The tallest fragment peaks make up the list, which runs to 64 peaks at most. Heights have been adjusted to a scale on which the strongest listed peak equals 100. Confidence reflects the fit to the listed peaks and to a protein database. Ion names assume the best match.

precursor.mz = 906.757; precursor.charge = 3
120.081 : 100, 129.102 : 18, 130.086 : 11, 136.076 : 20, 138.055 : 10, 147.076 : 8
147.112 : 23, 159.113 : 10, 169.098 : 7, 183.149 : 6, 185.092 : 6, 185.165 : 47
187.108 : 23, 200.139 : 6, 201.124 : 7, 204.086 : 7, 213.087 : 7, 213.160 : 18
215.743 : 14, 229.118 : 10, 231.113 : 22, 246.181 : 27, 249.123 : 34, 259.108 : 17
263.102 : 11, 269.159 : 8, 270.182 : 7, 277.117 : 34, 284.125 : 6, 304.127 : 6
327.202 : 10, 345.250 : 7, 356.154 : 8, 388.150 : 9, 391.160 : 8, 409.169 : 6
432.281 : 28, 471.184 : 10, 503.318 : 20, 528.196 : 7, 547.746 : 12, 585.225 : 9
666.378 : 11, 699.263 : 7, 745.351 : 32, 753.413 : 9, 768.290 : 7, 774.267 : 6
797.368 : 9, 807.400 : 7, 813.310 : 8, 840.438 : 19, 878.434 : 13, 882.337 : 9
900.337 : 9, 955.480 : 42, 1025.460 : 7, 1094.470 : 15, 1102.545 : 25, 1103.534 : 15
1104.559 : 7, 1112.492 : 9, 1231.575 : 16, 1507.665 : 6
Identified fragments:
mz,ion
147.112,y1 +K
246.181,y2 +V
345.250,y3 +V
432.281,y4 +S
503.318,y5 +A
666.378,y6 +Y
753.413,y7 +S
840.438,y8 +S
955.480,y9 +D
1102.545,y10 +F
1231.575,y11 +E
213.160,b2 +LV
270.182,b3 +G
327.202,b4 +G
797.368,b9
1025.460,b12 +GGN
1112.492,b13 +S
129.102,y1-H2O
130.086,y1-NH3
745.351,y13-H2O 2+
1094.470,b13-H2O
185.165,a2
159.113,SV-CO internal
169.098,SV-H2O internal
185.092,PS internal
187.108,SV internal
201.124,VE-CO internal
229.118,VE internal
249.123,EF-CO internal
259.108,EF-H2O internal
263.102,FD internal
277.117,EF internal
356.154,PSGN internal
409.169,SSYA internal
471.184,PSGND internal
120.081,immonium F
136.076,immonium Y
Proposed peptide: LVGGPSGNDGGNSVEFEFDSSYASVVK (0.99)
Mods: none
Molecular formula: C118H176N30O44
Share of listed intensity explained: 75%
Protein match: GPI anchored protein, putative (AFUA_4G09600, Q4WPK6)
Position in protein: 156-182
Cleavage: one end was not made by the enzyme
Order not fixed by the main ion series: L1-V2, P5-D9, G10-N12, V14-F16

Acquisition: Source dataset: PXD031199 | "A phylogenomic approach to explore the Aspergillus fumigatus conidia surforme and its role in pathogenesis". Recorded for this sample: material: conidial surface peptides (trypsin shaving); medium: potato dextrose agar. The digestion used trypsin. Mass spectrometer: Q Exactive HF.